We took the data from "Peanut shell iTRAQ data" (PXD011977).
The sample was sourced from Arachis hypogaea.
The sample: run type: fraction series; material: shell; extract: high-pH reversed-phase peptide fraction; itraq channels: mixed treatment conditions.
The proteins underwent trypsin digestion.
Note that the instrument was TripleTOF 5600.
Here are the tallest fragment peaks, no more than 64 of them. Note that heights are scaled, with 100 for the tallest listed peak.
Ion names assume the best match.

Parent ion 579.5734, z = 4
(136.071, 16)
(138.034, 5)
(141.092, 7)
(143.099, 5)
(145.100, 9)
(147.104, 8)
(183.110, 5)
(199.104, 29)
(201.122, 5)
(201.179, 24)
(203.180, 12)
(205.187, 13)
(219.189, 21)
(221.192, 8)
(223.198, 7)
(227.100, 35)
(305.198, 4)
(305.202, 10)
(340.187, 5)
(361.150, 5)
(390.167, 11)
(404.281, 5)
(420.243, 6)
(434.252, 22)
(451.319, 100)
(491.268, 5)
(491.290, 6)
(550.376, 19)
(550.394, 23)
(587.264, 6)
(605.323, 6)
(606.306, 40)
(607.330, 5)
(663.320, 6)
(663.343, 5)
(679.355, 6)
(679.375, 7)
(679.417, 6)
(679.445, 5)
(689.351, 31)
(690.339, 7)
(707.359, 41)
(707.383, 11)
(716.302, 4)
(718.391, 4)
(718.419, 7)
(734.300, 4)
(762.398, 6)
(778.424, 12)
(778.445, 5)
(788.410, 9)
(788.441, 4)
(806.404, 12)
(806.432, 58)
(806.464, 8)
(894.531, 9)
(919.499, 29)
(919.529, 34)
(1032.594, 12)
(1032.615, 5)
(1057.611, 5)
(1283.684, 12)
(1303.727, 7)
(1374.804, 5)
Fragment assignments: 451.32 [y1]; 550.39 [y2]; 679.42 [y3]; 894.53 [y6]; 1283.68 [y9]; 434.25 [b1]; 491.27 [b2]; 606.31 [b3]; 707.36 [b4]; 806.43 [b5]; 919.50 [b6]; 1032.59 [b7]; 689.35 [b4-18]; 788.41 [b5-18]; 679.36 [a4]; 778.42 [a5]; 340.19 [int(LPE)]; 390.17 [int(PEY)]
Possible sequences:
1. [iTRAQ8plex]-EGDTVLLPEYGGTEVK[iTRAQ8plex] (0.99)
Mods: an iTRAQ 8-plex tag on the N-terminus and an iTRAQ 8-plex tag on K16
Elemental formula: C89[13C]14H167N23[15N]2O34
Theoretical neutral mass: 2314.2518 Da
Intensity explained: 50%
Bond coverage: 11 of 15
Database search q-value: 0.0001
Protein match: Protein groES (Ahy_A02g007804, A0A445EDG5)
Species: Arachis hypogaea
Neutral mass: 2314.264 Da